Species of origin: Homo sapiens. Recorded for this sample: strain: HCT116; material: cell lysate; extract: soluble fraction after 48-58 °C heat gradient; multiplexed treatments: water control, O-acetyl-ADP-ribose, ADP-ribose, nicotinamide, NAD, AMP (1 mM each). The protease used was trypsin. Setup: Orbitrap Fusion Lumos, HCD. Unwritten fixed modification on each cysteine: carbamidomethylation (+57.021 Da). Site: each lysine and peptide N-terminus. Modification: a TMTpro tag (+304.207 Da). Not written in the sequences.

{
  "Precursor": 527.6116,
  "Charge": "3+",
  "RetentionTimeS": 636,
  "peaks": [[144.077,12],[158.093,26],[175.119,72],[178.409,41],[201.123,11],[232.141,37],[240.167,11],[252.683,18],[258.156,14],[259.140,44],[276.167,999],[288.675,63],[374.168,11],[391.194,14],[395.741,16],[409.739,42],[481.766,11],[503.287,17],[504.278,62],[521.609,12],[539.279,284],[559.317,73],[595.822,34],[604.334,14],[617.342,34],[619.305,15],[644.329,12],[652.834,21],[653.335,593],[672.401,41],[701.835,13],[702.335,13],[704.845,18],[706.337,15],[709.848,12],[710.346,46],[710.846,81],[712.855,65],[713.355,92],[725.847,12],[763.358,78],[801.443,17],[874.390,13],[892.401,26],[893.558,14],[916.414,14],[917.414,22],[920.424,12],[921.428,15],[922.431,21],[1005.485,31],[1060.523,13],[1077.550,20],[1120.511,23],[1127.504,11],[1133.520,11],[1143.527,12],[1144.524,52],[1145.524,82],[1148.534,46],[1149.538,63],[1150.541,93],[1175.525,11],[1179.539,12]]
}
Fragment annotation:
m/z 175.119: y1 +R
m/z 276.167: y2 +T
m/z 391.194: y3 +D
m/z 504.278: y4 +I
m/z 619.305: y5 +D
m/z 706.337: y6 +S
m/z 763.358: y7 +G
m/z 892.401: y8 +E
m/z 1005.485: y9 +L
m/z 1120.511: y10 +D
m/z 288.675: b2 2+ +RD
m/z 409.739: b4 2+ +LE
m/z 481.766: b6 2+ +GS
m/z 1077.550: b7 +D
m/z 539.279: b7 2+
m/z 595.822: b8 2+ +I
m/z 653.335: b9 2+ +D
m/z 158.093: y1-NH3
m/z 258.156: y2-H2O
m/z 259.140: y2-NH3
m/z 374.168: y3-NH3
m/z 874.390: y8-H2O
m/z 559.317: b2-NH3
m/z 672.401: b3-NH3
m/z 801.443: b4-NH3
m/z 1060.523: b7-NH3
m/z 644.329: b9-H2O 2+
m/z 521.609: prec-H2O 3+
ID: RDLEGSDIDTR
Match probability: 99%
Alternative assignments: none close
Modifications: only the fixed ones
Molecular formula: C58[13C]7H110N18[15N]2O25
Share of listed intensity explained: 71%
Cleavages seen: 10 of 10
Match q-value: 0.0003
Protein: Exportin-2 (CSE1L, P55060)
Residues: 372-382
Taxon: Homo sapiens
Residues whose order the peaks leave open: none